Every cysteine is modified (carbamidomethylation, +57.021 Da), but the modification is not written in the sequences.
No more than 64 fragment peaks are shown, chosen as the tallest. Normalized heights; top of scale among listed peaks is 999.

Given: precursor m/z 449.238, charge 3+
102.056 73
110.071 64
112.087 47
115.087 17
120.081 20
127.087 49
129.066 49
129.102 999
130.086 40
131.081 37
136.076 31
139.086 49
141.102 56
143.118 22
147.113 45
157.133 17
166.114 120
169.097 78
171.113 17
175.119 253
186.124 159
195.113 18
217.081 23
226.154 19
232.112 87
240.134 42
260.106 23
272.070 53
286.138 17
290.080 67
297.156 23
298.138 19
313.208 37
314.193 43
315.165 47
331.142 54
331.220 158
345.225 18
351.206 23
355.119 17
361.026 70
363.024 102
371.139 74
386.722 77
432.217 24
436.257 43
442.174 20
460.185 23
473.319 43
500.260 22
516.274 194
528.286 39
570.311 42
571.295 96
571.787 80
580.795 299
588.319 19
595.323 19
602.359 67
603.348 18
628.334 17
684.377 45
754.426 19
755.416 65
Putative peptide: GKECVAIAADRR
Match probability: 0.99
Other possibilities: n/a
Mods: only the fixed ones | Elemental formula: C54H96N20O18S | Monoisotopic mass: 1344.6932 Da | Bond coverage: 8 of 11 | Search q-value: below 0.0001 | Precursor neutral mass: 1344.692 Da
Peak assignments:
102.06	immonium E
112.09	immonium R-NH3
143.12	int(VA-CO)
166.11	y2++
169.10	b2-NH3
171.11	int(VA)
175.12	y1
186.12	b2
232.11	int(CV-CO)
260.11	int(CV)
272.07	int(EC-H2O)
290.08	int(EC)
297.16	b3-H2O
298.14	b3-NH3
313.21	y2-H2O
314.19	y2-NH3
315.17	b3
331.14	int(CVA)
331.22	y2
351.21	y6++
386.72	y7++
436.26	y8++
460.19	int(ECVA)
500.26	y4-NH3
516.27	y9++
570.31	y5-H2O
571.30	y5-NH3
571.79	y10-H2O++
580.80	y10++
588.32	y5
684.38	y6-NH3
754.43	y7-H2O
755.42	y7-NH3

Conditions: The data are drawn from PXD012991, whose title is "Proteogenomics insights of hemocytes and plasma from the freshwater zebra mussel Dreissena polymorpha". Taxon: Dreissena polymorpha. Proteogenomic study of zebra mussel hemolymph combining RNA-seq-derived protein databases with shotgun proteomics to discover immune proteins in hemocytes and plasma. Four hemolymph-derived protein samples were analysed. The protein sample was treated with trypsin for digestion. Note that the instrument was Q Exactive.